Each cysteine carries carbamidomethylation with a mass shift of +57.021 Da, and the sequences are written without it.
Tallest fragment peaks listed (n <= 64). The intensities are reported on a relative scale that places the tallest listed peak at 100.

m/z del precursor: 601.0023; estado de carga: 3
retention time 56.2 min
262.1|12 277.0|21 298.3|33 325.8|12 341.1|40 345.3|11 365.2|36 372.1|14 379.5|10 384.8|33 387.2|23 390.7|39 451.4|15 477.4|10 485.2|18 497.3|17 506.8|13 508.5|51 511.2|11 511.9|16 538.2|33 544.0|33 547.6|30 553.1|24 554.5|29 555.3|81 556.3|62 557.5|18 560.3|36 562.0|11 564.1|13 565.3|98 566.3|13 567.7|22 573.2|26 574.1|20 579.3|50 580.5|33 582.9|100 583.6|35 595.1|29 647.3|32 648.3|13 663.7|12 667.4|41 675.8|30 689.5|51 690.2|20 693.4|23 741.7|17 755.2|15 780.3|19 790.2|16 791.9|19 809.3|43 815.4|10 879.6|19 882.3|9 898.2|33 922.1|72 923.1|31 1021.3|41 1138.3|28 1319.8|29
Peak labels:
- y3 +EM(+15.99)R, 451.4
- y4 +G, 508.5
- y5 +G, 565.3
- y6 +Q, 693.4
- y7 +S, 780.3
- y7++, 390.7
- y10++ +LLV, 553.1
- b3 +VLQ, 341.1
- b7, 809.3
- b10++ +LVS, 555.3
- b12++ +QG, 647.3
- b13++ +G, 675.8
- precursor-H2O+++, 595.1
- y5 isotope, 566.3
Rank 1: VLQIIELLVSQGGEM(+15.99)R (confidence 99%)
Chemical formula: C78H137N21O25S; Monoisotopic mass: 1799.9815 Da; Mass error: +2.0 ppm; Intensity explained: 29%; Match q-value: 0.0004; Species: Trichococcus patagoniensis; Observed mass: 1799.985 Da; Order not fixed by the main ion series: V1-Q3, I4-E6, L8-V9, E14-R16

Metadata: This sample is of Trichococcus patagoniensis origin. Protease: trypsin. The fragmentation method was CID, and the measurements were made on LTQ Orbitrap. Expect fragment mass errors of up to 0.5 m/z.